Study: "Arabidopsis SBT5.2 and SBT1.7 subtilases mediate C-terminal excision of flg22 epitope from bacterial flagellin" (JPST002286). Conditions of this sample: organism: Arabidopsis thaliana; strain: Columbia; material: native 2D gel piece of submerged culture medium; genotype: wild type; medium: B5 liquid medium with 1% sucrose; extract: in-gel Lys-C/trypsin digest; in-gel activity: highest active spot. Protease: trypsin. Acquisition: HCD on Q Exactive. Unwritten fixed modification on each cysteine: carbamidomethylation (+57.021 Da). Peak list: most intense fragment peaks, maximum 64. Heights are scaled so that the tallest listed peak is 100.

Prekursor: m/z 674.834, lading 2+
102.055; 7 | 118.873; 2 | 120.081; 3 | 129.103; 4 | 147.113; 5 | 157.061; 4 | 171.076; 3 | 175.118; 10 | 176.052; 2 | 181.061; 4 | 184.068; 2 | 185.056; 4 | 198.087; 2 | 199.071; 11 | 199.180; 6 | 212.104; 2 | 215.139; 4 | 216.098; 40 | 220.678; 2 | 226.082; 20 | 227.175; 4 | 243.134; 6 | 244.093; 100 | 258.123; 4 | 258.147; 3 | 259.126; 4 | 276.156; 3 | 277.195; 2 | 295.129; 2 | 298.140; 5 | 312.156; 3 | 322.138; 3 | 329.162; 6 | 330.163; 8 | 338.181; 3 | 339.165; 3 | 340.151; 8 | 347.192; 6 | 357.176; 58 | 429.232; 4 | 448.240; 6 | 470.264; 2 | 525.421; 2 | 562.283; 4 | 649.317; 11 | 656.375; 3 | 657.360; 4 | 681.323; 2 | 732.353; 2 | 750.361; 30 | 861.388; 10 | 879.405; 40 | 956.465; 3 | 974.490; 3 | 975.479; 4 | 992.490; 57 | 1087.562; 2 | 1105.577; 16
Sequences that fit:
1. NEILETSNTAEK - 99%
PTMs: none; Molecular formula: C55H93N15O24; Share of listed intensity explained: 82%; Stretches of unproven order: N1-E2
Peaks accounted for:
* 147.113 = y1 +K
* 276.156 = y2 +E
* 347.192 = y3 +A
* 448.240 = y4 +T
* 562.283 = y5 +N
* 649.317 = y6 +S
* 750.361 = y7 +T
* 879.405 = y8 +E
* 992.490 = y9 +L
* 1105.577 = y10 +I
* 244.093 = b2 +NE
* 357.176 = b3 +I
* 470.264 = b4 +L
* 129.103 = y1-H2O
* 258.147 = y2-H2O
* 259.126 = y2-NH3
* 330.163 = y3-NH3
* 732.353 = y7-H2O
* 861.388 = y8-H2O
* 1087.562 = y10-H2O
* 226.082 = b2-H2O
* 339.165 = b3-H2O
* 340.151 = b3-NH3
* 216.098 = a2
* 199.180 = int IL-CO
* 215.139 = int EI-CO
* 227.175 = int IL
* 243.134 = int EI
* 102.055 = immonium E